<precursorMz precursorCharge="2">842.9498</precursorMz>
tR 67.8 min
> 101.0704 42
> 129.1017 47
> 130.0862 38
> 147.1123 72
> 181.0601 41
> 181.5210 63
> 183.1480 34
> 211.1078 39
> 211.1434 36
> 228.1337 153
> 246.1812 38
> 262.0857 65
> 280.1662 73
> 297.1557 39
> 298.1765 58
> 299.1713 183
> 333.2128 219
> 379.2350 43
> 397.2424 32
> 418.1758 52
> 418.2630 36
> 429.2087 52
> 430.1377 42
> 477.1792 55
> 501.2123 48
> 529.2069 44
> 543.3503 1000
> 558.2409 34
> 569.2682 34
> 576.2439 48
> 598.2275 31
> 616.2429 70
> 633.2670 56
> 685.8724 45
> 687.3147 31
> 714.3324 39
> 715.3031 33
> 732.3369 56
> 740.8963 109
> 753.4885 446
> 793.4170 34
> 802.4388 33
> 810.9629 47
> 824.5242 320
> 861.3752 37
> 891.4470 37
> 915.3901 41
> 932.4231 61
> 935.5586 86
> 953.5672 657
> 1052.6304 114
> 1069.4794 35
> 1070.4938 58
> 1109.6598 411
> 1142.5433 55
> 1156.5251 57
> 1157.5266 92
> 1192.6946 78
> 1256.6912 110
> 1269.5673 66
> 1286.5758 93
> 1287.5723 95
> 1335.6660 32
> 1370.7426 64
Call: VSQNM(ox)GVEAPIPISVK
Match probability: 98%
Next best: none
Mass error: -0.9 ppm
Matched intensity: 79%
Backbone bonds with an ion: 12 of 15
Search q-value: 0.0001
Observed mass: 1683.885 Da
Ion assignments: 101.0704 [imm Q] | 129.1017 [y(1)-H2O+] | 130.0862 [y(1)-NH3+] | 147.1123 [y(1)+] | 183.1480 [int(PI-CO)] | 211.1434 [int(PI)] | 246.1812 [y(2)+] | 262.0857 [int(NM(ox))] | 280.1662 [int(PIS-H2O)] | 297.1557 [b(3)-H2O+] | 298.1765 [int(PIS)] | 333.2128 [y(3)+] | 379.2350 [int(APIP)] | 397.2424 [int(PISV)] | 418.1758 [int(NM(ox)GV)] | 429.2087 [b(4)+] | 477.1792 [int(SQNM(ox))] | 543.3503 [y(5)+] | 558.2409 [b(5)-H2O+] | 569.2682 [b(6)-CH4SO+] | 576.2439 [b(5)+] | 616.2429 [b(6)-NH3+] | 633.2670 [b(6)+] | 685.8724 [y(13)++] | 714.3324 [b(7)-H2O+] | 715.3031 [b(7)-NH3+] | 732.3369 [b(7)+] | 740.8963 [y(14)-H2O++] | 753.4885 [y(7)+] | 793.4170 [y(15)++] | 824.5242 [y(8)+] | 861.3752 [b(8)+] | 915.3901 [b(9)-NH3+] | 932.4231 [b(9)+] | 935.5586 [y(9)-H2O+] | 953.5672 [y(9)+] | 1052.6304 [y(10)+] | 1109.6598 [y(11)+] | 1142.5433 [b(11)+] | 1192.6946 [y(12)-CH4SO+] | 1256.6912 [y(12)+] | 1335.6660 [b(13)-NH3+] | 1370.7426 [y(13)+]

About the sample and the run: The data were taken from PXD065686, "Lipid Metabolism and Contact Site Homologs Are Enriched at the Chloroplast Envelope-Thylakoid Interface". The sample was obtained from Lathyrus oleraceus. Conditions of this sample: material: chloroplast membrane fraction; extract: sucrose gradient membrane fraction, in-gel tryptic digest. For digestion, trypsin was used. The instrument was Orbitrap Eclipse.